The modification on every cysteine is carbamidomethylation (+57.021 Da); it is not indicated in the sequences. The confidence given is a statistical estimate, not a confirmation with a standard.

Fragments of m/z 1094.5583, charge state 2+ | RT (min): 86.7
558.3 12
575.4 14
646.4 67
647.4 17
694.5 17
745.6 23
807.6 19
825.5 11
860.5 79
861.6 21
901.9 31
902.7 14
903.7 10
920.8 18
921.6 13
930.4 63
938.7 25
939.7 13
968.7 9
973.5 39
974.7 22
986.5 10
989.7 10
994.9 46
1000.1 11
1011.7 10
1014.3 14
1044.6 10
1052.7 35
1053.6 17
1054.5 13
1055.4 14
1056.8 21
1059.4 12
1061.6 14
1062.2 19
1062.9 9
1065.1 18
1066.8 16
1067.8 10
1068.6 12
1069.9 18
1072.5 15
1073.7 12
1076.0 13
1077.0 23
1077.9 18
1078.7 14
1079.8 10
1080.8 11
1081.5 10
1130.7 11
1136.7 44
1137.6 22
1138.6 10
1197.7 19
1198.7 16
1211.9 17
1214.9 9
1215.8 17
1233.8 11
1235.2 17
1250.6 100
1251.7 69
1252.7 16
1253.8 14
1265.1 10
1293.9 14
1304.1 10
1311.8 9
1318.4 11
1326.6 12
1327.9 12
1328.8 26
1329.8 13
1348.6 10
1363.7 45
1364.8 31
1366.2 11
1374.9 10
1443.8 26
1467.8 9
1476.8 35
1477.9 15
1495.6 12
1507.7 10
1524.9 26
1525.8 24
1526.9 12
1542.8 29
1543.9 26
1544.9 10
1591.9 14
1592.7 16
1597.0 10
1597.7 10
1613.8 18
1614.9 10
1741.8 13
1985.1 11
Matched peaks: 1250.6 (y11); 860.5 (y8); 1251.7 (y11 M+1); 646.4 (y6); 930.4 (y17++); 994.9 (y18++); 1363.7 (y12); 1136.7 (y10); 973.5 (y9); 1476.8 (y13); 1052.7 (b10); 901.9 (y16++); 1364.8 (y12 M+1); 1542.8 (b14); 1524.9 (b14-H2O); 1443.8 (b13); 1543.9 (b14 M+1); 1328.8 (b12); 745.6 (y7); 974.7 (y9 M+1); 1137.6 (y10 M+1); 861.6 (y8 M+1); 1197.7 (b11-H2O); 1215.8 (b11); 1053.6 (b10 M+1); 647.4 (y6 M+1); 1477.9 (y13 M+1); 575.4 (y5); 1591.9 (y14); 1329.8 (b12 M+1); 558.3 (y5-NH3); 825.5 (b8); 1985.1 (b18); 1597.0 (b15-NH3); 1311.8 (b12-NH3)
Match: SLEGPLDLINYIDVAQQDGK, probability 0.99
PTMs: none | Elemental formula: C96H154N24O34 | Precursor error: -1.8 ppm | Share of listed intensity explained: 55% | Cleavages seen: 14 of 19 | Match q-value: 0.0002 | Protein: Integrin beta-1-binding protein 1 (Itgb1bp1, O35671) | Location: 81-100 | Species: Mus musculus | Order not shown by the fragments: S1-L2, P5-L6, Q16-D18, G19-K20

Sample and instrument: Material from Mus musculus was analysed. The sample: run type: fraction series; material: brain; extract: whole proteome, in-gel tryptic digest; fraction: 11. The protein sample was treated with trypsin for digestion. Measured on LTQ Orbitrap (CID). Low-resolution MS/MS; allow 0.5 m/z on fragment masses.